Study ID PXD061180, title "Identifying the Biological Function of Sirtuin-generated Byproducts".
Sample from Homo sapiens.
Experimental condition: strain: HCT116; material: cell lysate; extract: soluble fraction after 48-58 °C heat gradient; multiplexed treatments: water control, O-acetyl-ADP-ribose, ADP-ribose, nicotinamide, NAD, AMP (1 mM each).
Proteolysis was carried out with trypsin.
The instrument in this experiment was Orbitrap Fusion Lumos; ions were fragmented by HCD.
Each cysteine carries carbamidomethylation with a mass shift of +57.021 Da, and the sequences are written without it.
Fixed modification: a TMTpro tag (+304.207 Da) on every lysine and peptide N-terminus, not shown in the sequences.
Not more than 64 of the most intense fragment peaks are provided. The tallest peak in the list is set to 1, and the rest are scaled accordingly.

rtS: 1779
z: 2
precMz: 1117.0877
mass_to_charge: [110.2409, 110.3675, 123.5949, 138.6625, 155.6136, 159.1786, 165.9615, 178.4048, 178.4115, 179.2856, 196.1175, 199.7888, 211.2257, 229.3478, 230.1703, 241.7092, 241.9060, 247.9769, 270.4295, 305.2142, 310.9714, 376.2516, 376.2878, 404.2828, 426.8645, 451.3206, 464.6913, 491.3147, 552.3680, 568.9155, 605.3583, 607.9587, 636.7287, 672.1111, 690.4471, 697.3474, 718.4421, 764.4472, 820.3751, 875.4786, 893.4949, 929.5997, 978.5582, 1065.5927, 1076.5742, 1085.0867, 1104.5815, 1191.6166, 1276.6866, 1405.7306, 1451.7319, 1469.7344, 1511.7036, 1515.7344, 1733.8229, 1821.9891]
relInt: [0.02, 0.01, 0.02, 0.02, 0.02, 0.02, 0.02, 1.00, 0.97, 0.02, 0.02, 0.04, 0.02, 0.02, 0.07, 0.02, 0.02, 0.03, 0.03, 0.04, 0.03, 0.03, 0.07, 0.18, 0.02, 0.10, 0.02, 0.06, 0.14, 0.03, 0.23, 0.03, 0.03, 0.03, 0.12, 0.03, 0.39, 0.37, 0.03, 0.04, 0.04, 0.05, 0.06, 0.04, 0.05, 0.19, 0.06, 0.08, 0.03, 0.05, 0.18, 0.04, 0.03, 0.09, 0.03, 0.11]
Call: VSNLPYSM(ox)QEPDTK
Confidence: 0.99
Elemental formula: C85[13C]14H159N19[15N]4O32S
Theoretical neutral mass: 2232.1593 Da
Matched intensity: 47%
Bonds covered: 10 of 13
Species: Homo sapiens
Observed mass: 2232.161 Da
Peak annotations: 305.2142 is tag ion | 376.2878 is a1 | 404.2828 is b1 | 451.3206 is y1 | 491.3147 is b2 | 552.3680 is y2 | 605.3583 is b3 | 690.4471 is a4 | 718.4421 is b4 | 764.4472 is y4 | 875.4786 is y5-H2O | 893.4949 is y5 | 978.5582 is b6 | 1065.5927 is b7 | 1085.0867 is precursor-CH4SO++ | 1104.5815 is y7-CH4SO | 1191.6166 is y8-CH4SO | 1276.6866 is b9-CH4SO | 1405.7306 is b10-CH4SO | 1451.7319 is y10-CH4SO | 1469.7344 is b10 | 1515.7344 is y10